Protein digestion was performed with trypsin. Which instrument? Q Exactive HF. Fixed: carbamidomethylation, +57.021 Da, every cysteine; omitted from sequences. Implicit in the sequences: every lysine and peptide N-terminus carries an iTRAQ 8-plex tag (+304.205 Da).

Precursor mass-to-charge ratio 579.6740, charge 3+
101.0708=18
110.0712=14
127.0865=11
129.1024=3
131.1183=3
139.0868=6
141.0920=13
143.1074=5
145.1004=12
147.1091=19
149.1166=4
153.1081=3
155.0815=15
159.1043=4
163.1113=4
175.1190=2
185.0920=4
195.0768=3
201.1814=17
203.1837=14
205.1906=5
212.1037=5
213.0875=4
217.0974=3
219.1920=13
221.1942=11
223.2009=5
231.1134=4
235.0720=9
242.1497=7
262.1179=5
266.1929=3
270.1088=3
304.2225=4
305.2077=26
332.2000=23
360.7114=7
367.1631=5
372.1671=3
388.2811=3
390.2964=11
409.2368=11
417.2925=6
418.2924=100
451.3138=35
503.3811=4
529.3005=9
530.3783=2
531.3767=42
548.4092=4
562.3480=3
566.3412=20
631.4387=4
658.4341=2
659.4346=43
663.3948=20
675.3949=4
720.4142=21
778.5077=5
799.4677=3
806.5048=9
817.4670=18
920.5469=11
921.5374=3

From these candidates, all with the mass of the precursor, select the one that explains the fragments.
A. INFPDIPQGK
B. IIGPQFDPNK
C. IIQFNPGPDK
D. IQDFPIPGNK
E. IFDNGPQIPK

Candidate C.

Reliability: very strong, 99%
Annotation:
Imm-Q: 101.07
PG-28 internal: 127.09
PG internal: 155.08
PD-28 internal: 185.09
NP internal: 212.10
PD internal: 213.09
IQ internal: 242.15
FN internal: 262.12
GPD internal: 270.11
tag ion: 305.21
y3^2+: 332.20
y4^2+: 360.71
a1: 390.30
y5^2+: 409.24
b1: 418.29
y1: 451.31
a2: 503.38
b2: 531.38
y2: 566.34
a3: 631.44
b3: 659.43
y3: 663.39
y4: 720.41
a4: 778.51
b4: 806.50
y5: 817.47
b5: 920.55